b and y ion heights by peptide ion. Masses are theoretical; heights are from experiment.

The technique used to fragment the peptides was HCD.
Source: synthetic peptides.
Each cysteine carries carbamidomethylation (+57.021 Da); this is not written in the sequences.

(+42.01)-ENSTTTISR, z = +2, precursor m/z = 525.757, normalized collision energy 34
175.119 30 y1
262.151 29 y2
286.103 25 b2
373.135 5 b3
375.235 26 y3
476.283 47 y4
577.330 100 y5
678.378 77 y6
765.410 42 y7
879.453 29 y8

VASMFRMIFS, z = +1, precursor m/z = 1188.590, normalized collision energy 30
258.145 19 b3
389.185 9 b4
536.254 11 b5
653.344 12 y5
692.355 100 b6
823.395 28 b7
931.453 10 y7
936.479 34 b8
1083.548 90 b9

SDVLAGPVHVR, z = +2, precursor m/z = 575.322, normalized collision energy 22
175.119 3 y1
203.066 2 b2
274.187 6 y2
302.135 60 b3
332.698 2 y6++
368.217 8 y7++
411.246 7 y3
415.219 30 b4
424.759 34 y8++
474.293 34 y9++
486.256 29 b5
543.277 11 b6
607.367 31 y5
664.389 100 y6
735.426 85 y7
848.510 30 y8
876.457 2 b9
975.526 3 b10

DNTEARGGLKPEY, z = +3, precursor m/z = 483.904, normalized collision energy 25
182.081 9 y1
230.077 22 b2
331.125 4 b3
408.177 14 y3
460.253 6 y8++
495.772 59 y9++
536.271 2 y4
560.293 41 y10++
610.817 100 y11++
667.839 4 y12++
763.398 2 y7

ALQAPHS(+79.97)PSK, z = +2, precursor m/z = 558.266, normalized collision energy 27
147.113 8 y1
185.128 37 b2
313.187 67 b3
331.198 22 y3
366.657 5 y6++
384.224 28 b4
402.176 2 y7++
466.205 35 y8++
498.196 9 y4
522.747 19 y9++
618.336 6 b6
732.308 100 y6
785.334 10 b7
803.345 72 y7
969.419 2 b9

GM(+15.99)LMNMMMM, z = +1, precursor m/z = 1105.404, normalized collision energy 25
205.064 11 b2
281.099 12 y2
318.148 50 b3
449.189 30 b4
563.232 29 b5
694.272 100 b6
825.313 69 b7
901.347 12 y7
956.353 57 b8

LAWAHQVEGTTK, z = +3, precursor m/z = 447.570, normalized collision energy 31
147.113 21 y1
185.128 28 b2
248.160 18 y2
349.208 4 y3
406.230 19 y4
450.233 100 y8++
468.240 5 b8++
485.751 43 y9++
496.751 2 b9++
535.272 20 y5
578.791 45 y10++
579.304 37 b5
614.309 60 y11++
634.341 28 y6
762.399 35 y7
899.458 23 y8
935.473 1 b8
970.495 17 y9

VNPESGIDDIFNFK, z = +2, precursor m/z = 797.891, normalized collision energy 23
214.119 6 b2
440.214 1 b4
527.246 2 b5
555.293 2 y4
691.335 100 y12++
697.352 1 b7
748.357 6 y13++
898.430 4 y7
1068.536 6 y9
1155.568 6 y10
1284.611 1 y11
1381.663 10 y12

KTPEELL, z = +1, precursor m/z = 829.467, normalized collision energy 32
132.102 5 y1
230.150 5 b2
245.186 5 y2
374.229 6 y3
456.245 5 b4
503.271 2 y4
585.288 7 b5
600.324 100 y5
698.372 12 b6
701.372 16 y6

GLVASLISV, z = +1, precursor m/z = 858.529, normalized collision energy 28
171.113 8 b2
205.118 6 y2
270.181 36 b3
318.202 9 y3
341.218 24 b4
428.250 34 b5
431.286 2 y4
518.318 2 y5
541.334 100 b6
589.356 3 y6
654.419 38 b7
741.451 13 b8

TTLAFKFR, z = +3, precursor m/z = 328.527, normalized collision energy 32
175.119 45 y1
203.103 5 b2
225.645 4 y3++
299.179 14 y4++
322.187 50 y2
334.698 15 y5++
391.240 6 y6++
450.282 51 y3
597.351 60 y4
668.388 100 y5
781.472 4 y6

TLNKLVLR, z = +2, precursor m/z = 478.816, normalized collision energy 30
175.119 15 y1
215.139 26 b2
288.203 7 y2
314.729 4 y5++
329.182 4 b3
371.750 33 y6++
387.271 24 y3
428.292 13 y7++
457.277 3 b4
500.355 55 y4
570.361 5 b5
628.450 34 y5
669.429 2 b6
742.493 100 y6
855.577 3 y7

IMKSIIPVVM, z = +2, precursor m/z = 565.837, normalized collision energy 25
150.058 56 y1
245.132 8 b2
249.127 97 y2
348.195 1 y3
373.227 4 b3
392.243 38 b7++
441.778 37 b8++
445.248 67 y4
460.259 2 b4
491.312 24 b9++
558.332 8 y5
573.343 13 b5
686.427 57 b6
783.480 2 b7
882.548 100 b8
886.543 13 y8
981.617 27 b9
1017.583 3 y9

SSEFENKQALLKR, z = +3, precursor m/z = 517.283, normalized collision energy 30
175.071 24 b2
175.119 24 y1
303.214 13 y2
304.114 7 b3
416.298 17 y3
485.811 29 y8++
529.382 17 y4
550.333 36 y9++
600.419 25 y5
623.867 100 y10++
688.388 68 y11++
728.478 19 y6
731.904 29 y12++
970.616 7 y8
1099.658 4 y9